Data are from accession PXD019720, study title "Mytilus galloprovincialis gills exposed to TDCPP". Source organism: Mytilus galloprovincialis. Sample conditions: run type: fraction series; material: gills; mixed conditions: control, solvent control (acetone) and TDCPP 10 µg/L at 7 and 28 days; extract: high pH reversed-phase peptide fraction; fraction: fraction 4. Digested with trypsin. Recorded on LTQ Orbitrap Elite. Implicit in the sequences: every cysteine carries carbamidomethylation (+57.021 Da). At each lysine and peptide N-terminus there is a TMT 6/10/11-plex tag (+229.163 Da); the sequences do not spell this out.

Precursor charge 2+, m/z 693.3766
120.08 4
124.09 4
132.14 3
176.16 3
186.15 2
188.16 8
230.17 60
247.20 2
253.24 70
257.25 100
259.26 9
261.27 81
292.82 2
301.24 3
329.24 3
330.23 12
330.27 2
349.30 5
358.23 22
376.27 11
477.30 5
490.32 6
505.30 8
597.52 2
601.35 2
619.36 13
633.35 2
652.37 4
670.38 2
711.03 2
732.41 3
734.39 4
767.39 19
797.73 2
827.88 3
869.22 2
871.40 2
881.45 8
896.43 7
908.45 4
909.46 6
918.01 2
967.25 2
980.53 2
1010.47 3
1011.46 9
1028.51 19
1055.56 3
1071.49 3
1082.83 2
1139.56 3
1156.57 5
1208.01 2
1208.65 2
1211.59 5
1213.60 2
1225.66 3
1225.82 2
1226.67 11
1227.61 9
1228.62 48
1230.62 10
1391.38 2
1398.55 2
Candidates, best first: {"QFFDENK": "99%"}
Formula: C58[13C]8H98N12[15N]2O18 | Mass error: -0.4 ppm | Bonds covered: 6 of 6 | Precursor neutral mass: 1384.739 Da
Annotated peaks: 120.08 (imm. F), 230.17 (intact tag), 330.23 (a1), 358.23 (b1), 376.27 (y1), 477.30 (a2), 490.32 (y2), 505.30 (b2), 601.35 (y3-H2O), 619.36 (y3), 652.37 (b3), 734.39 (y4), 767.39 (b4), 881.45 (y5), 896.43 (b5), 1010.47 (b6), 1028.51 (y6)